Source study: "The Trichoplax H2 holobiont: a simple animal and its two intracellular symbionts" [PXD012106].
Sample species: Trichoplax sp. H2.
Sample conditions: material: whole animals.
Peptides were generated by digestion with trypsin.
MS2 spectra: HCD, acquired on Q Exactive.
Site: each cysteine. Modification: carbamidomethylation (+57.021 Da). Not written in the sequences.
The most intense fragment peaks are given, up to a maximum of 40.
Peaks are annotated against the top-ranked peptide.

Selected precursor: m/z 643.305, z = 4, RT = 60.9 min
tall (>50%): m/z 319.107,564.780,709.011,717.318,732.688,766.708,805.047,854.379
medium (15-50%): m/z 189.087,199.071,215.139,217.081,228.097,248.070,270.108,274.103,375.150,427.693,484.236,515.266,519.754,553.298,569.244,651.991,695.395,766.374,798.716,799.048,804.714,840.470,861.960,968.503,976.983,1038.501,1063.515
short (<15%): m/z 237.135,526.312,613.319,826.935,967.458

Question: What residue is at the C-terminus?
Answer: Arginine [R].

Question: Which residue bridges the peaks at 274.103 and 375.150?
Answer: gap=101.047; residue=threonine (T); residue mass=101.048

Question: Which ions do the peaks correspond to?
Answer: 274.103 = b3, 375.150 = b4, 526.312 = y4, 553.298 = y9^2, 613.319 = y15^3, 695.395 = y11^2, 709.011 = y18^3, 732.688 = y19^3, 766.374 = y20^3, 766.708 = y20^3 M+1, 804.714 = y21^3, 805.047 = y21^3 M+1, 840.470 = y7, 861.960 = y14^2, 976.983 = y16^2

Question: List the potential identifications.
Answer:
* SADTAGDDDAFDRKHQTNVTLHR, 99%

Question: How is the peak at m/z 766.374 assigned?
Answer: That's y20^3 at m/z 766.374, in other words the last 20 residues (TAGDDDAFDRKHQTNVTLHR), charge 3+.

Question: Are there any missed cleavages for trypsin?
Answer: Yes, 2: after R13 and K14.

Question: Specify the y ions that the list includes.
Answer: y4, y7, y9, y11, y14, y15, y16, y18, y19, y20 and y21.

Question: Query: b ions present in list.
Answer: b3 and b4.